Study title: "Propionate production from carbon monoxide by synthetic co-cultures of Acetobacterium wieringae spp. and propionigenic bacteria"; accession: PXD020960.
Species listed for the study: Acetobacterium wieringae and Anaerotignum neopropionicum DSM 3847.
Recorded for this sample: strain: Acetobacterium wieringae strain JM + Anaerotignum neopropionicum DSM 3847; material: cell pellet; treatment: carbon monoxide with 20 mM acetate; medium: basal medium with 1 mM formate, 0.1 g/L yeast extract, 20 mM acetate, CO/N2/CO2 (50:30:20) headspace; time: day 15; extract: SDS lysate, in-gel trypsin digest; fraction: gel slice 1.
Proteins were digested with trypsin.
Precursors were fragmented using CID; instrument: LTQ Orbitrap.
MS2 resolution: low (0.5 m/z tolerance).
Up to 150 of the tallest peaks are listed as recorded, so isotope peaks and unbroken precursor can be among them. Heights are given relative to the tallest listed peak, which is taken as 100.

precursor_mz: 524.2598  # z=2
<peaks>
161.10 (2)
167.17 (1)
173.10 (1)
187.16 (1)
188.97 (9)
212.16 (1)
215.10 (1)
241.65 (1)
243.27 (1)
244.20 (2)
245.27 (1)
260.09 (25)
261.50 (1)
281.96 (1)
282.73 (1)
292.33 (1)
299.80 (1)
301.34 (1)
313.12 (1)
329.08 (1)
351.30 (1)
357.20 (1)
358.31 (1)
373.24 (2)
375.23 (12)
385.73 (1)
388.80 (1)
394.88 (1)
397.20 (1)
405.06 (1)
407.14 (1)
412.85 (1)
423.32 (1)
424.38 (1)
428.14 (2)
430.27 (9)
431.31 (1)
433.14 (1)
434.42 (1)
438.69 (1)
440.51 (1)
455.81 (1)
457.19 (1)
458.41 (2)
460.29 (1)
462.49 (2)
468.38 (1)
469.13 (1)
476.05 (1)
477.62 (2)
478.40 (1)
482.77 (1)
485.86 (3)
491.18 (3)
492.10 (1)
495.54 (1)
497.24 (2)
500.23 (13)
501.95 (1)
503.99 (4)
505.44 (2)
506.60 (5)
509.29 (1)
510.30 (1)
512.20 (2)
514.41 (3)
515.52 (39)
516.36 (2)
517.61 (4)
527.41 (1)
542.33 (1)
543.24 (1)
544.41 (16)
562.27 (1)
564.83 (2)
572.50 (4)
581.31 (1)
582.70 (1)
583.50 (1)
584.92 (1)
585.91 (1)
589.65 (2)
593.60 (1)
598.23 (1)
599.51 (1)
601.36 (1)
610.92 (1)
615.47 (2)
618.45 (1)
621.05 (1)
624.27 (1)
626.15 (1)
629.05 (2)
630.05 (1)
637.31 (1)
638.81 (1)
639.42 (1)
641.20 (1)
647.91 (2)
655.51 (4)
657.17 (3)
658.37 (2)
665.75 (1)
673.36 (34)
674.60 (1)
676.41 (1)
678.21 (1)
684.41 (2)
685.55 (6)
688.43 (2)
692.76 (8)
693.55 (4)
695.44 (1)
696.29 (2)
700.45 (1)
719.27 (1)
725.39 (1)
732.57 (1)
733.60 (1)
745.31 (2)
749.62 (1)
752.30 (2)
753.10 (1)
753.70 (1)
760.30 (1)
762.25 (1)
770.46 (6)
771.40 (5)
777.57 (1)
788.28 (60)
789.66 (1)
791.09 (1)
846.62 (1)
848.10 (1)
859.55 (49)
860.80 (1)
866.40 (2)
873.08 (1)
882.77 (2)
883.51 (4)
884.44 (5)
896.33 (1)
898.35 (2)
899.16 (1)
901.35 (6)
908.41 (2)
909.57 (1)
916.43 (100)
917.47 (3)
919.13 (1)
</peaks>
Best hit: MGADENGILK
Probability: 0.99
Modifications: none
Molecular formula: C43H74N12O16S
Theoretical neutral mass: 1046.5066 Da
Error: -1.5 ppm
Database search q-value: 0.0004
Measured neutral mass: 1046.505 Da
Explained peaks: 373.24 (y3) | 430.27 (y4) | 544.41 (y5) | 673.36 (y6) | 859.55 (y8) | 916.43 (y9) | 188.97 (b2) | 375.23 (b4) | 503.99 (b5) | 901.35 (b9) | 898.35 (y9-H2O) | 657.17 (b7-H2O) | 883.51 (b9-H2O) | 884.44 (b9-NH3) | 260.09 (b3 or y2) | 788.28 (y7 or b8) | 515.52 (prec-H2O^2+) | 431.31 (y4 13C) | 899.16 (y9-H2O 13C) | 917.47 (y9 13C)